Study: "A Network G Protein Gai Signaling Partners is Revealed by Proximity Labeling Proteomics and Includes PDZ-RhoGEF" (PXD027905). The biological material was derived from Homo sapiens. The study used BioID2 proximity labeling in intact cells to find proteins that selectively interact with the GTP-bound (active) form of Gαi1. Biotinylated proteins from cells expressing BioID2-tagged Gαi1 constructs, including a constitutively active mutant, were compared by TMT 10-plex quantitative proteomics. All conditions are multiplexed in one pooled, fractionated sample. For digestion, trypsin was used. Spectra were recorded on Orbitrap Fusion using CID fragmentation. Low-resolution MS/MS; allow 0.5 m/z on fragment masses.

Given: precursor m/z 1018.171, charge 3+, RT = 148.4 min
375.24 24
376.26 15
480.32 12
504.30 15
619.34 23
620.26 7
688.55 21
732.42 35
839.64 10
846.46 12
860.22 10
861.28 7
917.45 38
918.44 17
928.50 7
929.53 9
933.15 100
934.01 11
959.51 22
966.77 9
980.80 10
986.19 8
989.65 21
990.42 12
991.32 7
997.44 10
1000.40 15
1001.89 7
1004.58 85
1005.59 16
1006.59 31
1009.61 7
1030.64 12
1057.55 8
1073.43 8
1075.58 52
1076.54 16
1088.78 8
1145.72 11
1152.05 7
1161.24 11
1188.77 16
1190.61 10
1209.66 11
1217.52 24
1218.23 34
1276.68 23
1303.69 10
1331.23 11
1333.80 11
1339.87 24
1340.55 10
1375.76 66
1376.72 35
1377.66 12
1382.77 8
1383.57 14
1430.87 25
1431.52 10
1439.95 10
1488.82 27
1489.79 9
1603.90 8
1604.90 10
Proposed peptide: [TMT6plex]-ASTLDEIADMVLDNM[Oxidation]IASGQLDESIR
Match probability: 99%
PTMs: a TMT 6/10/11-plex tag on the N-terminus and oxidation on M15
Theoretical neutral mass: 3051.4943 Da
Matched intensity: 67%
Bond coverage: 18 of 25
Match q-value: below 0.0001
Species: Homo sapiens
Precursor neutral mass: 3051.491 Da
Identified fragments: y3 375.24, b7 2+ 480.32, y4 504.30, y5 619.34, y5 isotope 620.26, b11 2+ 688.55, y6 732.42, y15 2+ 839.64, b6 846.46, y8 917.45, y8 isotope 918.44, b15 2+ 933.15, b7 959.51, b16 2+ 989.65, y9 1004.58, y9 isotope 1005.59, b8 1030.64, y10-H2O 1057.55, y10 1075.58, y10 isotope 1076.54, b9 1145.72, b20-H2O 2+ 1152.05, b20 2+ 1161.24, y11 1188.77, b10 1276.68, b23 2+ 1339.87, b11 1375.76, b24 2+ 1383.57, b25-H2O 2+ 1430.87, b25 2+ 1439.95, b12 1488.82, b12 isotope 1489.79, b13 1603.90